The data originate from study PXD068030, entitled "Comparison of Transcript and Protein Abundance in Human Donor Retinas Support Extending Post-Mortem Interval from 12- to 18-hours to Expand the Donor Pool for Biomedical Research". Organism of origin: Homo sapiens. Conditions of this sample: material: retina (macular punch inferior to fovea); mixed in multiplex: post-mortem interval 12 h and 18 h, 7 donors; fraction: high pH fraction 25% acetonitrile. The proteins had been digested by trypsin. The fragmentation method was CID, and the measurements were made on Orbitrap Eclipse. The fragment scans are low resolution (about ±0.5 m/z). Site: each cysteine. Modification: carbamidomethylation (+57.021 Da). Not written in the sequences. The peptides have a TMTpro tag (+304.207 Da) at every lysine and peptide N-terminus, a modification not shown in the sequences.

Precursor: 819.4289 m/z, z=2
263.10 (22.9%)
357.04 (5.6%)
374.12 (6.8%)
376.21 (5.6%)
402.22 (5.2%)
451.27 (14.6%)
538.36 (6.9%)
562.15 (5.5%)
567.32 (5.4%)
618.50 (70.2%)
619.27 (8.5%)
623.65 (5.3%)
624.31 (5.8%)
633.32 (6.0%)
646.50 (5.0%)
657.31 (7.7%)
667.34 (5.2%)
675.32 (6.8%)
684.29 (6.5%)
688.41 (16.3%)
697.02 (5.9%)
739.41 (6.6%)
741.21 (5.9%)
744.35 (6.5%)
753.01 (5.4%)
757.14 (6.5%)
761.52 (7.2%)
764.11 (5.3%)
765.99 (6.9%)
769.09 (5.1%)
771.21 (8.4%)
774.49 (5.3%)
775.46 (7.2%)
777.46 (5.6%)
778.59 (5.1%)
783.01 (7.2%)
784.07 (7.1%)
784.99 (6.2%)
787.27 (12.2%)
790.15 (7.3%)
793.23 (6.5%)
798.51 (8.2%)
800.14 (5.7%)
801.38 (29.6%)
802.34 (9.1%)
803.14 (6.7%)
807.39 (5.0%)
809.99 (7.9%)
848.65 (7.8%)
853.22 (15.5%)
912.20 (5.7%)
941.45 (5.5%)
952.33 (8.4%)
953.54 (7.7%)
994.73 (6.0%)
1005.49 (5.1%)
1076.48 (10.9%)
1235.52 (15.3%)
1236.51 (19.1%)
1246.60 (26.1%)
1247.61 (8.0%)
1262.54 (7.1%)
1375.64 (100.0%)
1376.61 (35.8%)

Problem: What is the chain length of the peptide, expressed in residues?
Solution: The peptide has 14 residues.

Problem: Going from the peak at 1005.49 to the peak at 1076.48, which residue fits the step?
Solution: The step is 70.99; alanine (A) has residue mass 71.04 and matches it.

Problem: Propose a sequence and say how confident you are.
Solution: APALGGSFAGLEPM[Oxidation]
Chance of being right: 85%
Not ruled out: APALGGSFAGLEP[Oxidation]M (15%)
Positional isomers that this scan does not fully resolve.

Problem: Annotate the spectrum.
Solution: 1375.64 (b12), 1376.61 (b12 iso1), 1246.60 (b11), 263.10 (y2), 1076.48 (b9), 771.21 (b6), 1247.61 (b11 iso1), 657.31 (b4), 1262.54 (y13), 374.12 (y3-H2O), 633.32 (y6), 376.21 (b1), 562.15 (y5), 1005.49 (b8)

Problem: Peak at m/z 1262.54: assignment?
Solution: What appears at m/z 1262.54 is y13, namely the last 13 residues (PALGGSFAGLEPM), charge 1+.

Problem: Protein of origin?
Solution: Acyl-coenzyme A thioesterase 1 (ACOT1, Q86TX2), residues 65 to 78; it is shared, with other genes numbering 2.

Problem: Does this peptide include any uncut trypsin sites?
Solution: Missed cleavages: none.